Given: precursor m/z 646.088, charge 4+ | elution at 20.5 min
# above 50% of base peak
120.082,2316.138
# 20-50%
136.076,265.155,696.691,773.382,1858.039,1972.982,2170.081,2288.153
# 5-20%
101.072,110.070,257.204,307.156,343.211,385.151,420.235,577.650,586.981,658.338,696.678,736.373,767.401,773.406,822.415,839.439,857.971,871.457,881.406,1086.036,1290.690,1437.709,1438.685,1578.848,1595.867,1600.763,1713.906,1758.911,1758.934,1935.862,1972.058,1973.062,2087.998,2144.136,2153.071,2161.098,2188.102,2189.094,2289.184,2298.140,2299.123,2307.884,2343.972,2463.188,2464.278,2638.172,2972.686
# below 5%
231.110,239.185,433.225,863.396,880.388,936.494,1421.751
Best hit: VSRPGRGEPRFISVGYVDDTQFV, high, 99%
Formula: C115H177N33O35
Precursor neutral mass: 2580.323 Da
Order taken from the database: V1-R3, P4-E8, R10-G15
Assigned peaks: 101.07 -> imm. Q; 120.08 -> imm. F; 136.08 -> imm. Y; 265.16 -> y2; 343.21 -> b3; 420.24 -> b8++; 586.98 -> b16+++; 658.34 -> b18+++; 696.69 -> b19+++; 822.42 -> b8-NH3; 839.44 -> b8; 871.46 -> b16-NH3++; 936.49 -> b9; 1086.04 -> b20-H2O++; 1421.75 -> b13-H2O; 1578.85 -> b15-NH3; 1595.87 -> b15; 1758.93 -> b16; 1858.04 -> b17; 1973.06 -> b18; 2161.10 -> a20; 2189.09 -> b20; 2299.12 -> b21-H2O; 2464.28 -> b22

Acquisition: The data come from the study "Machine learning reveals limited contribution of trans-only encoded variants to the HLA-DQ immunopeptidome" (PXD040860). Origin (species): Homo sapiens. Sample details: run type: fraction series; strain: IHW09061; material: HLA-homozygous B lymphoblastoid cells; medium: RPMI with 15% fetal bovine serum and sodium pyruvate; extract: HLA-DQ-bound peptides (SPVL3 antibody affinity eluate); fraction: RP-HPLC fraction 23. These peptides were analyzed without prior protease digestion. Instrument used: TripleTOF 5600.